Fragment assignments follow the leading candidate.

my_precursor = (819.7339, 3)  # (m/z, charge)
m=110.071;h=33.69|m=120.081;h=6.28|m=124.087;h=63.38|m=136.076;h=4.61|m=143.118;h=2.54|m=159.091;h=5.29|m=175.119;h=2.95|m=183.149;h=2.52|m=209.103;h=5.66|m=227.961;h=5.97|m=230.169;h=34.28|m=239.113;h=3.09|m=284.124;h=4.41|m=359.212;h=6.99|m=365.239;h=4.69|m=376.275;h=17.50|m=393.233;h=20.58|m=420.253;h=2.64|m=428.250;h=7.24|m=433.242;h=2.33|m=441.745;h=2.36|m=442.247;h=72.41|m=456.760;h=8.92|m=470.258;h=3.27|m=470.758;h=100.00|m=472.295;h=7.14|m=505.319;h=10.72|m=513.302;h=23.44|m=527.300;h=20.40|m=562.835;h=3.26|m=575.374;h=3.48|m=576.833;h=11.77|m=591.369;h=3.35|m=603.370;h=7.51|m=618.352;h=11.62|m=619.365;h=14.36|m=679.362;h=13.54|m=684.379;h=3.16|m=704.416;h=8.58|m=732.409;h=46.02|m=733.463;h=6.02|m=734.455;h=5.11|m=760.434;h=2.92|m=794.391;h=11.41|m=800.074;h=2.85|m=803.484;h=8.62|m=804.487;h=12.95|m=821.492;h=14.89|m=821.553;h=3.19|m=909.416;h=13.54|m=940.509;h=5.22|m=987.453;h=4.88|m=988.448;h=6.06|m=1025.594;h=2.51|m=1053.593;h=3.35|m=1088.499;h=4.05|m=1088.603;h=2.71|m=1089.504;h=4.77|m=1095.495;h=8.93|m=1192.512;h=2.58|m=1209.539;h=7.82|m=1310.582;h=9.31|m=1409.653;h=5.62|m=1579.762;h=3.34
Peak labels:
230.169 → intact tag
110.071 → imm(H)
619.365 → b3
803.484 → b5
472.295 → b2
359.212 → b1
120.081 → imm(F)
136.076 → imm(Y)
591.369 → a3
175.119 → y1
Best hit: [TMT6plex]-ELFIAPEGM[Oxidation]HTGQFVYC[Carbamidomethyl]GR
Probability: 90%
Alternative assignments: -
Mods: a TMT 6/10/11-plex tag on the N-terminus, oxidation on M9 and carbamidomethylation on C17 | Molecular formula: C107[13C]4H166N27[15N]O31S2 | Matched intensity: 16% | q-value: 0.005 | Precursor neutral mass: 2456.180 Da | Residues the ladder does not order: I4-A5, P6-G18

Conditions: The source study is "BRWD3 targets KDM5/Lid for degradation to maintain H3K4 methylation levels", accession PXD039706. The sample was prepared from Drosophila melanogaster. Sample conditions: material: embryos; time: 18-24 h after egg laying; extract: anti-HA immunoprecipitation; mixed conditions: BRWD3-HA IP and Oregon-R control IP, 3 replicates each. Digestion was done with trypsin. The fragmentation method was HCD, and the measurements were made on Orbitrap Fusion.